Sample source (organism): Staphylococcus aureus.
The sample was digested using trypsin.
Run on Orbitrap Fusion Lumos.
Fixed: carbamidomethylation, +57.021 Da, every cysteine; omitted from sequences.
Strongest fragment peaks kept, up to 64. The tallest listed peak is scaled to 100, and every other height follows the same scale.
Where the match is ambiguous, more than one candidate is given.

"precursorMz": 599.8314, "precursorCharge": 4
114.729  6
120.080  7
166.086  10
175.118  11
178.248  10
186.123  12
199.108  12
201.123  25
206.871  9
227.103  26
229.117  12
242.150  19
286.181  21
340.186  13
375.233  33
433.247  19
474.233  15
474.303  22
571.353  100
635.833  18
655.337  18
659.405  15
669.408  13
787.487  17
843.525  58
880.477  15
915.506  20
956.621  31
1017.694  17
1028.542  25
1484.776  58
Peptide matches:
1) EVLPEIAVMHHLIEVDPVLSR (0.90)
Formula: C108H178N28O31S | Theoretical neutral mass: 2395.2934 Da | Explained intensity: 35% | Bond coverage: 5 of 20 | Stretches of unproven order: E1-V2, L3-D16, L19-S20
Assignments:
114.729  6 unknown
120.080  7 unknown
166.086  10 unknown
175.118  11 y1
178.248  10 unknown
186.123  12 unknown
199.108  12 unknown
201.123  25 a2
206.871  9 unknown
227.103  26 unknown
229.117  12 b2
242.150  19 unknown
286.181  21 y5++
340.186  13 int(LPE)
375.233  33 y3
433.247  19 unknown
474.233  15 unknown
474.303  22 y4
571.353  100 y5
635.833  18 unknown
655.337  18 unknown
659.405  15 unknown
669.408  13 unknown
787.487  17 unknown
843.525  58 unknown
880.477  15 unknown
915.506  20 unknown
956.621  31 unknown
1017.694  17 unknown
1028.542  25 unknown
1484.776  58 unknown